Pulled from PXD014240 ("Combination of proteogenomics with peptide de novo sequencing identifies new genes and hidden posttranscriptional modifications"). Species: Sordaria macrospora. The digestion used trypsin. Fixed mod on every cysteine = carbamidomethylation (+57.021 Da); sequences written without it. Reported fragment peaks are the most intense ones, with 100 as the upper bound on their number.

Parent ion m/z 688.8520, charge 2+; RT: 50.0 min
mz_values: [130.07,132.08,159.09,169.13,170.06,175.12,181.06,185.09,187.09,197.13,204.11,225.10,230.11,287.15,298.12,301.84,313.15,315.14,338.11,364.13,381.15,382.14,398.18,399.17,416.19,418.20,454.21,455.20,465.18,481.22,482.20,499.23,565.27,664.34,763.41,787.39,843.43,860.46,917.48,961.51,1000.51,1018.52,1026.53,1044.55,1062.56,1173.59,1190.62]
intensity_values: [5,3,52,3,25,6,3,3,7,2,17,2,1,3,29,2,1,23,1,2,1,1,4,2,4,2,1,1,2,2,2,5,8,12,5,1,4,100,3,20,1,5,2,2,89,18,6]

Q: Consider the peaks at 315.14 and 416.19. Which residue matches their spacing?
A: gap=101.05; residue=threonine (T); residue mass=101.05

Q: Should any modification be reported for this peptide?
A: No modification to report.

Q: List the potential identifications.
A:
1. WQTTPVVFNER, 0.99

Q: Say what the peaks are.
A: W immonium 159.09; internal-PV-CO 169.13; y1 175.12; internal-PV 197.13; internal-QT 230.11; a2 287.15; b2-NH3 298.12; b2 315.14; b3-H2O 398.18; b3-NH3 399.17; b3 416.19; y3 418.20; b4-H2O 499.23; y4 565.27; y5 664.34; y6 763.41; y7 860.46; y8 961.51; y9-H2O 1044.55; y9 1062.56; y10-NH3 1173.59; y10 1190.62

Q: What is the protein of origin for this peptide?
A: Hydantoinase (SMACR_01476, A0A8S8ZRW5), residues 749 to 759.

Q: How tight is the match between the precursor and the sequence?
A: Theoretical m/z = 688.8515, thus error = +0.7 ppm.

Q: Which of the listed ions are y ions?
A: y1, y3, y4, y5, y6, y7, y8, y9 and y10.

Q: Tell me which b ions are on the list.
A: b2 and b3.